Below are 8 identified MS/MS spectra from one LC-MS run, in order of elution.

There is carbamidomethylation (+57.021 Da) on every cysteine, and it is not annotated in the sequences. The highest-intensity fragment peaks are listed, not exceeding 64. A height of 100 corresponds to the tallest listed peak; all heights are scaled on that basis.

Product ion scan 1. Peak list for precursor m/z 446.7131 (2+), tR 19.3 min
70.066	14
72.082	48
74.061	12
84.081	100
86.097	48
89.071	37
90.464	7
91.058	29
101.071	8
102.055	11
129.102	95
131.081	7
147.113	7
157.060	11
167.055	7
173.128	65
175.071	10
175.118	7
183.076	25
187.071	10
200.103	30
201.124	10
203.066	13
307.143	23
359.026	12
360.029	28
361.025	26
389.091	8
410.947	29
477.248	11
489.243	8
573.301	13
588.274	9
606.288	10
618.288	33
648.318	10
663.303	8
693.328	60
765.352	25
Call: AQSEGLCK
Confidence: secure, 99%
Mods: only the fixed ones; Calculated monoisotopic mass: 891.4120 Da; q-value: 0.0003; Observed mass: 891.412 Da
Peaks accounted for:
- y1, 147.113
- y2, 307.143
- y4, 477.248
- y5, 606.288
- y6, 693.328
- b2, 200.103
- y1-H2O, 129.102
- b2-NH3, 183.076
- imm. K-NH3, 84.081
- imm. L/I, 86.097
- imm. Q, 101.071
- imm. E, 102.055

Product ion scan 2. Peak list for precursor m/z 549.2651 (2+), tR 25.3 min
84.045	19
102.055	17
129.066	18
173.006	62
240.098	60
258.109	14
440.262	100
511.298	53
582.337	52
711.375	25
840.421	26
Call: EQEEAAPPAR
Confidence: secure, 99%
Mods: none; Calculated monoisotopic mass: 1096.5149 Da; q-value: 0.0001; Observed mass: 1096.516 Da
Peaks accounted for:
- y4, 440.262
- y5, 511.298
- y6, 582.337
- y7, 711.375
- y8, 840.421
- b2, 258.109
- b2-H2O, 240.098
- a1, 102.055
- imm. E-H2O, 84.045

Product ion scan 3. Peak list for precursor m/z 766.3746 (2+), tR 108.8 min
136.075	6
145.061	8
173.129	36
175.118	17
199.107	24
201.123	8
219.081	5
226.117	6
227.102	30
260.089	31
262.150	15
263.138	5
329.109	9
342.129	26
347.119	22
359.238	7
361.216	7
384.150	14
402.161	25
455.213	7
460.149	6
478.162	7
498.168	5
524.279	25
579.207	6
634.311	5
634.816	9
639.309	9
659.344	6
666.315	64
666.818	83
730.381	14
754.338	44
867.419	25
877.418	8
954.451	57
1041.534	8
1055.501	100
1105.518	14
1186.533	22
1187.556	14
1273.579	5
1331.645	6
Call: SIPEDLM[Oxidation]ANADLAR
Confidence: secure, 99%
Mods: oxidation on M7; Calculated monoisotopic mass: 1530.7348 Da; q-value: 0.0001; Observed mass: 1530.735 Da
Peaks accounted for:
- y1, 175.118
- y3, 359.238
- y6, 659.344
- y7, 730.381
- y8, 877.418
- y10, 1105.518
- y12++, 666.315
- b2, 201.123
- y10-CH4SO, 1041.534
- y12-CH4SO++, 634.311
- a2, 173.129
- internal PED, 342.129
- internal IPED, 455.213
- y12++ 13C, 666.818
Probably mixed in: SGDSMTSLDDYVSR, 2+, precursor 766.83. Ions: b2 145.061, b3 260.089, y2 262.150, b4 347.119, y3 361.216, b5 478.162, y4 524.279, b6 579.207, y5 639.309, y6 754.338, y7 867.419, y8 954.451, y9 1055.501, y10 1186.533

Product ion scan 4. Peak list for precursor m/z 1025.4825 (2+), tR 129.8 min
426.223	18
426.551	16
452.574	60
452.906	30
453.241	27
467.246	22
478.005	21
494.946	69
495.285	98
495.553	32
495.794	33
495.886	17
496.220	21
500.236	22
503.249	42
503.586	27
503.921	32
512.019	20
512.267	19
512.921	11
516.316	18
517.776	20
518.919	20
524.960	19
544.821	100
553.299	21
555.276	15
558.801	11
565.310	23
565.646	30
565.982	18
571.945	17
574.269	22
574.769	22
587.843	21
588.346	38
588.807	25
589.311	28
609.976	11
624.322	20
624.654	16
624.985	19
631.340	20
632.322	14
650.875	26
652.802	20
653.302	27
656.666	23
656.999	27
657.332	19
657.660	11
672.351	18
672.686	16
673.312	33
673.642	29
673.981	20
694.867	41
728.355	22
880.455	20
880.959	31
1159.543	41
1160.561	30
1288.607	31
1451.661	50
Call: VGLDDVYEGNDEIDGNVVK
Confidence: probable, 90%
Mods: none; Calculated monoisotopic mass: 2048.9538 Da; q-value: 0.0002; Observed mass: 2048.950 Da
Peaks accounted for:
- y5, 516.316
- y6, 631.340
- y11, 1159.543
- y12, 1288.607
- y13, 1451.661
- b5, 500.236

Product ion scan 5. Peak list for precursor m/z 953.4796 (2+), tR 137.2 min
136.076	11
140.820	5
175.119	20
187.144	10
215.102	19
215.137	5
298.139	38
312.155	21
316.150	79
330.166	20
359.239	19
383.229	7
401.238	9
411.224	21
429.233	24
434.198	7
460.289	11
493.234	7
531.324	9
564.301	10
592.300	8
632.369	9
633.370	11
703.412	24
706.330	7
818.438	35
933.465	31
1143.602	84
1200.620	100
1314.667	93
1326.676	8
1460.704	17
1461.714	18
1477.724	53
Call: VDTLYNGPLDDATATAIR
Confidence: secure, 99%
Mods: none; Calculated monoisotopic mass: 1904.9480 Da; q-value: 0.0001; Observed mass: 1904.945 Da
Peaks accounted for:
- y1, 175.119
- y3, 359.239
- y4, 460.289
- y5, 531.324
- y6, 632.369
- y7, 703.412
- y8, 818.438
- y9, 933.465
- y11, 1143.602
- y12, 1200.620
- y13, 1314.667
- y14, 1477.724
- b2, 215.102
- b3, 316.150
- b4, 429.233
- b5, 592.300
- b6, 706.330
- y14-NH3, 1460.704
- b3-H2O, 298.139
- b4-H2O, 411.224
- a4, 401.238
- a5, 564.301
- internal TL-CO, 187.144
- internal TL, 215.137
- internal DTL-H2O, 312.155
- internal DTL, 330.166
- imm. Y, 136.076
- y14-NH3 13C, 1461.714

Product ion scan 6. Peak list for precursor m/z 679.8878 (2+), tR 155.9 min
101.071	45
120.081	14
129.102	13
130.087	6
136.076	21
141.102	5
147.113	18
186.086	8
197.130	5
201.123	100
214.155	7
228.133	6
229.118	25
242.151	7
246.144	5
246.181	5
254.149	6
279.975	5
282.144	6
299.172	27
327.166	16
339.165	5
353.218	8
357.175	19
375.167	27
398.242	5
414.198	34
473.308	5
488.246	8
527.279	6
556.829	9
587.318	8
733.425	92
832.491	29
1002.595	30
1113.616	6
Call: DIQGLVPYNIVK
Confidence: secure, 99%
Mods: none; Calculated monoisotopic mass: 1357.7606 Da; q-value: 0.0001; Observed mass: 1357.761 Da
Peaks accounted for:
- y1, 147.113
- y2, 246.181
- y4, 473.308
- y6, 733.425
- y7, 832.491
- y9, 1002.595
- b2, 229.118
- b3, 357.175
- b4, 414.198
- b5, 527.279
- y1-H2O, 129.102
- y1-NH3, 130.087
- b3-H2O, 339.165
- a2, 201.123
- internal QG, 186.086
- internal VP, 197.130
- internal IQ-CO, 214.155
- internal NI, 228.133
- internal IQ, 242.151
- internal IQG, 299.172
- internal PYN, 375.167
- internal QGLV, 398.242
- internal PYNI, 488.246
- internal PYNIV, 587.318
- imm. Q, 101.071
- imm. Y, 136.076

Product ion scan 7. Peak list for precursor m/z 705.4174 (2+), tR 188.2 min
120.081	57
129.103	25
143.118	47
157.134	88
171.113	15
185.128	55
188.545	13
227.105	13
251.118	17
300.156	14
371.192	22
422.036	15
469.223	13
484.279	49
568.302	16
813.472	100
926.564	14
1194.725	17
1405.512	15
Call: AIADLLPEIEVVK
Confidence: probable, 90%
Mods: none; Calculated monoisotopic mass: 1408.8177 Da; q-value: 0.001; Observed mass: 1408.820 Da
Peaks accounted for:
- y7, 813.472
- y8, 926.564
- b2, 185.128
- b4, 371.192
- b5, 484.279
- y1-H2O, 129.103
- a2, 157.134
- internal PE, 227.105
- internal IAD, 300.156
- internal PEIEV, 568.302

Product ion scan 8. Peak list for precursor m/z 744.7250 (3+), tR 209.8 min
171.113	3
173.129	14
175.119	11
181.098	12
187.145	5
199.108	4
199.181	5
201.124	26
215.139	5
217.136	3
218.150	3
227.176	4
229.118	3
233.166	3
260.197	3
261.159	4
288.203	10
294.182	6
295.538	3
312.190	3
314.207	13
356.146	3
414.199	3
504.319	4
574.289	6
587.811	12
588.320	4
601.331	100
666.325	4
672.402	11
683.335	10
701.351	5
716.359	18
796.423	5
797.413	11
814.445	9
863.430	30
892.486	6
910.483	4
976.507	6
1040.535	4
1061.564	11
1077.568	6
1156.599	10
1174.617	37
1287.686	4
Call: LSLDGNTILMPTIFDPSELR
Confidence: secure, 99%
Mods: none; Calculated monoisotopic mass: 2231.1508 Da; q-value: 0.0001; Observed mass: 2231.153 Da
Peaks accounted for:
- y1, 175.119
- y2, 288.203
- y5, 601.331
- y6, 716.359
- y7, 863.430
- y8, 976.507
- y9, 1077.568
- y10, 1174.617
- y10++, 587.811
- b2, 201.124
- b3, 314.207
- b7, 701.351
- b8, 814.445
- y10-H2O, 1156.599
- b7-H2O, 683.335
- b8-H2O, 796.423
- b8-NH3, 797.413
- b9-NH3, 910.483
- b10-H2O, 1040.535
- a2, 173.129
- internal PT-CO, 171.113
- internal PT-H2O, 181.098
- internal TI-CO, 187.145
- internal PT, 199.108
- internal IL-CO, 199.181
- internal TI, 215.139
- internal IL, 227.176
- internal LD, 229.118
- internal IF-CO, 233.166
- internal IF, 261.159
- internal PTI-H2O, 294.182
- internal PTI, 312.190
- internal PTIFD, 574.289

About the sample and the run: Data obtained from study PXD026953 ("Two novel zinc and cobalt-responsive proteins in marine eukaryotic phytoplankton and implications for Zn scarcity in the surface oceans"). The study asks how marine diatoms respond at the proteome level to scarce zinc and cobalt, and identifies two Zn/Co responsive proteins (ZCRP-A and ZCRP-B). In this dataset, Thalassiosira pseudonana cultures grown with added zinc (no cobalt) or with a range of added cobalt (no zinc) were analysed by label-free global proteomics. Sample conditions: organism: Thalassiosira pseudonana; strain: CCMP1335; material: whole cells; treatment: zinc added (no cobalt); time: log phase; medium: EDTA-buffered trace metal seawater medium. Enzymatic digestion was performed using trypsin. Acquired on Q Exactive.